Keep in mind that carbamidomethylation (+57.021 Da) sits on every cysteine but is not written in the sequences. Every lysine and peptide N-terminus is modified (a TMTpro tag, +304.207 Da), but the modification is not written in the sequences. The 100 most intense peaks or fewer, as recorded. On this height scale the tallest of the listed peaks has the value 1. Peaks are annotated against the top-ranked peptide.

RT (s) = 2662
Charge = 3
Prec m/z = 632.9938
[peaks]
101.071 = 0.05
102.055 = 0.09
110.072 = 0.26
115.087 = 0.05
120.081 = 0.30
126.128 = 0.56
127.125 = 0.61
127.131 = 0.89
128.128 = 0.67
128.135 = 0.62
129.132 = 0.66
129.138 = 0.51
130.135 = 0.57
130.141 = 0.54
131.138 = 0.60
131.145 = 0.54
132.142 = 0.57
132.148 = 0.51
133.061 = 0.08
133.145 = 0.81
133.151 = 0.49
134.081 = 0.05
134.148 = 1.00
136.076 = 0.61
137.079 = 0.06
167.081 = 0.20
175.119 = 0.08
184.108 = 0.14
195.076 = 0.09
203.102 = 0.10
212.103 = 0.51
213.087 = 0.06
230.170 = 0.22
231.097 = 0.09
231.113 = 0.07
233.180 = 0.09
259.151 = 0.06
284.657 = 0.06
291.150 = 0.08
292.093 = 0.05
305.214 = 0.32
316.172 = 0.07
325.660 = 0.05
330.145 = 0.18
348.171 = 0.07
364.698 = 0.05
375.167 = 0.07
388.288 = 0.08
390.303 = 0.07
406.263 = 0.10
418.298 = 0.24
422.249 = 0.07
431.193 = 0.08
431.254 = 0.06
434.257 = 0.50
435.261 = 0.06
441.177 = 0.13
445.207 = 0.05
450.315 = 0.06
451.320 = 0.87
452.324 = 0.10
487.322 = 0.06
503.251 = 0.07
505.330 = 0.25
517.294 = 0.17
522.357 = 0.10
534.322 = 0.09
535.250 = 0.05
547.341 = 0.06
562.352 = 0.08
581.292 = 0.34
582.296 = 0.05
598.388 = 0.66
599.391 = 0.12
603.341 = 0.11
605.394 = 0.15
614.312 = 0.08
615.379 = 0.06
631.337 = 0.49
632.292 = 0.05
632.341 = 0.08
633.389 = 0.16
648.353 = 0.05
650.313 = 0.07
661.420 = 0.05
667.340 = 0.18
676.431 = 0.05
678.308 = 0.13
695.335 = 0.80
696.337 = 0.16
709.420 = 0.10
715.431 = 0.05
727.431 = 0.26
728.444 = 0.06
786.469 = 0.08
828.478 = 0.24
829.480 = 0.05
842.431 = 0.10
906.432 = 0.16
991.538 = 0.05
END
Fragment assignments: 102.055 = imm E; 120.081 = imm F; 126.128 = reporter ion; 127.125 = reporter ion; 127.131 = reporter ion; 128.128 = reporter ion; 128.135 = reporter ion; 129.132 = reporter ion; 129.138 = reporter ion; 130.135 = reporter ion; 130.141 = reporter ion; 131.138 = reporter ion; 131.145 = reporter ion; 132.142 = reporter ion; 132.148 = reporter ion; 133.145 = reporter ion; 133.151 = reporter ion; 134.148 = reporter ion; 136.076 = imm Y; 137.079 = imm Y iso1; 184.108 = int. NP-CO; 203.102 = int. TE-CO; 212.103 = int. NP; 213.087 = int. TE-H2O; 231.097 = int. TE; 305.214 = intact tag; 375.167 = int. PNY; 406.263 = a1; 434.257 = b1; 435.261 = b1 iso1; 451.320 = y1; 452.324 = y1 iso1; 517.294 = b2-CH4SO; 581.292 = b2; 582.296 = b2 iso1; 598.388 = y2; 599.391 = y2 iso1; 631.337 = b3-CH4SO; 632.341 = b3-CH4SO iso1; 667.340 = a3; 678.308 = b3-NH3; 695.335 = b3; 696.337 = b3 iso1; 709.420 = y3-H2O; 727.431 = y3; 828.478 = y4; 829.480 = y4 iso1; 842.431 = b5-CH4SO; 906.432 = b5; 991.538 = y5
Top candidate: EM[+15.9949]NPNYTEFK
Probability correct: 99%
Monoisotopic mass: 1895.9584 Da
Bonds covered: 8 of 9
Precursor neutral mass: 1895.960 Da
Order not shown by the fragments: P4-N5

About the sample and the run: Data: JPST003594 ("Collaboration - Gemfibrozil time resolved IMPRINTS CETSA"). The sample under study is from Homo sapiens. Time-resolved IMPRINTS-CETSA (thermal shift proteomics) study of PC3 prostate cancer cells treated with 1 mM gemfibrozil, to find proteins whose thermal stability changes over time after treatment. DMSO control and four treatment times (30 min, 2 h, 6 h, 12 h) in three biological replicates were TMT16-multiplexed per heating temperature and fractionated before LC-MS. Sample details: strain: PC3; fraction: 8. Protease: trypsin. Fragmentation was carried out by HCD, with Q Exactive as the instrument.